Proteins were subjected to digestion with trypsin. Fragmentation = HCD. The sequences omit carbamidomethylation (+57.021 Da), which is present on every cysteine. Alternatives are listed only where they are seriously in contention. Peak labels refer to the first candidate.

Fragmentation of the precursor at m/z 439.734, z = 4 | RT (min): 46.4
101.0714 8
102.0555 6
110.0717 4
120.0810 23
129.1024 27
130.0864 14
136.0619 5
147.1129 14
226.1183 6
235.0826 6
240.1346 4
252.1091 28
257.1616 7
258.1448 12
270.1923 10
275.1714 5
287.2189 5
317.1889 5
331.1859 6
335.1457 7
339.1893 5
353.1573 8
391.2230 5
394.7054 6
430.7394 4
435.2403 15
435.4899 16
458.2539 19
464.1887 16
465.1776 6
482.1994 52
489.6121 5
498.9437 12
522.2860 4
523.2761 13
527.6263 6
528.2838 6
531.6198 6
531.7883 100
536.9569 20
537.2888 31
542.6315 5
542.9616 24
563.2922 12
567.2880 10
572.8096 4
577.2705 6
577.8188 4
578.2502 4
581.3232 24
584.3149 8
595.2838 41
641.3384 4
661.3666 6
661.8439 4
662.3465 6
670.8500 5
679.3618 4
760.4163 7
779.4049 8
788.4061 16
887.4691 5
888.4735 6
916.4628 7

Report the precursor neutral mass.
M = (m/z − 1.00728) × 4 = 1754.907 Da.

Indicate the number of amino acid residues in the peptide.
The peptide has 15 residues.

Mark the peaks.
ion	m/z
y1+ +K	147.1129
y2+ +Q	275.1714
y8++	458.2539
y9++ +F	531.7883
y10++ +V	581.3232
b2+ +NH	252.1091
b3+ +T	353.1573
b4+ +E	482.1994
b5+ +I	595.2838
y1-H2O+	129.1024
y1-NH3+	130.0864
y2-H2O+	257.1616
y2-NH3+	258.1448
y9-NH3++	523.2761
y10-NH3++	572.8096
b2-NH3+	235.0826
b3-H2O+	335.1457
b4-H2O+	464.1887
b4-NH3+	465.1776
b5-H2O+	577.2705
a5+	567.2880
internal-PQ	226.1183
Imm-Q	101.0714
Imm-E	102.0555
Imm-H	110.0717
Imm-F	120.0810

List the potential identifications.
NHTEIVFARTSPQQK
Confidence in the match: secure, 99%
Other possibilities: none found

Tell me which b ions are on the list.
b2, b3, b4 and b5.

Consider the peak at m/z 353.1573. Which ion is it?
The m/z 353.1573 peak is b3+, meaning the first 3 residues (NHT), charge 1+.

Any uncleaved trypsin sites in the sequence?
1 skipped, after R9.

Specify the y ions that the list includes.
y1, y2, y8, y9 and y10.